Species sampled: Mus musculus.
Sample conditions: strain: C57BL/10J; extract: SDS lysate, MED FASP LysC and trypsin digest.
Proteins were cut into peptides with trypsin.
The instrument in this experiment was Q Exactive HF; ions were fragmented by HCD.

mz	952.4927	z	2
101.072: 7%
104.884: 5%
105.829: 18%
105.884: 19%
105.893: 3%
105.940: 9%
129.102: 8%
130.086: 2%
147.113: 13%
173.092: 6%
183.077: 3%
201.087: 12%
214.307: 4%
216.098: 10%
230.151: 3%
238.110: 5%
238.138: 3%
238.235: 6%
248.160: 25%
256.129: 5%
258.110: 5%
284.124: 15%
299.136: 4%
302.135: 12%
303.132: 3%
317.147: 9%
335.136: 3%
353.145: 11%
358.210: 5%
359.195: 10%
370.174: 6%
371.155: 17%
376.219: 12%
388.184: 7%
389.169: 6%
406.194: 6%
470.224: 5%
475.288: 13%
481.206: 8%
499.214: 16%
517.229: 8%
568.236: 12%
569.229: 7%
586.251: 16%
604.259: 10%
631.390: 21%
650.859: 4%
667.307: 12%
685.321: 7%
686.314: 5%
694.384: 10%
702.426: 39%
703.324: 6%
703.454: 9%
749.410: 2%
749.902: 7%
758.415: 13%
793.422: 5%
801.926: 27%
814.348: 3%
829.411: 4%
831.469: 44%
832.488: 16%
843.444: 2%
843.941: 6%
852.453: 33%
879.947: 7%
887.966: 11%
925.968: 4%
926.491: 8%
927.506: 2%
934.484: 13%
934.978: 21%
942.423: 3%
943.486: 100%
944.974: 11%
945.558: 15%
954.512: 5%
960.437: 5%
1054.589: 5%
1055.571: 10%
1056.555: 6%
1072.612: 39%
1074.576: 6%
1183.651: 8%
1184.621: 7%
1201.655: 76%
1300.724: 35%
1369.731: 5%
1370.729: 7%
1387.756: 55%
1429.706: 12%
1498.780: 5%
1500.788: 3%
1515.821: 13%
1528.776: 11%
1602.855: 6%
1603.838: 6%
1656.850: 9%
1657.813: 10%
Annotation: 147.11 is y1 +K, 248.16 is y2 +T, 376.22 is y3 +Q, 475.29 is y4 +V, 631.39 is y5 +R, 702.43 is y6 +A, 831.47 is y7 +E, 1072.61 is y9 +QL, 1201.66 is y10 +E, 1300.72 is y11 +V, 650.86 is y11++, 1387.76 is y12 +S, 694.38 is y12++, 1515.82 is y13 +Q, 758.42 is y13++, 1602.86 is y14 +S, 801.93 is y14++, 852.45 is y15++ +T, 887.97 is y16++ +A, 201.09 is b2 +EA, 302.14 is b3 +T, 389.17 is b4 +S, 517.23 is b5 +Q, 604.26 is b6 +S, 703.32 is b7 +V, 960.44 is b9 +EQ, 1429.71 is b13, 1528.78 is b14 +V, 129.10 is y1-H2O, 130.09 is y1-NH3, 230.15 is y2-H2O, 358.21 is y3-H2O, 359.20 is y3-NH3, 1054.59 is y9-H2O, 1055.57 is y9-NH3, 1183.65 is y10-H2O, 1184.62 is y10-NH3, 1369.73 is y12-H2O, 1370.73 is y12-NH3, 1498.78 is y13-NH3, 749.41 is y13-H2O++, 749.90 is y13-NH3++, 793.42 is y14-NH3++, 843.44 is y15-H2O++, 843.94 is y15-NH3++, 183.08 is b2-H2O, 284.12 is b3-H2O, 371.16 is b4-H2O, 499.21 is b5-H2O, 586.25 is b6-H2O, 685.32 is b7-H2O, 814.35 is b8-H2O, 942.42 is b9-H2O, 173.09 is a2, 943.49 is prec-H2O++, 216.10 is int(SQ), 258.11 is int(EQ), 299.14 is int(TSQ-H2O), 303.13 is int(SQS), 317.15 is int(TSQ), 388.18 is int(ATSQ), 101.07 is immonium Q
Putative peptide: EATSQSVEQLEARVQTK
Confidence in the match: 0.99
Modifications: none
Molecular formula: C78H134N24O31
Intensity explained: 74%
Backbone bonds with an ion: 16 of 16
Protein match: Homer protein homolog 3 (Homer3, Q99JP6)
Protein's organism: Mus musculus
Measured neutral mass: 1902.971 Da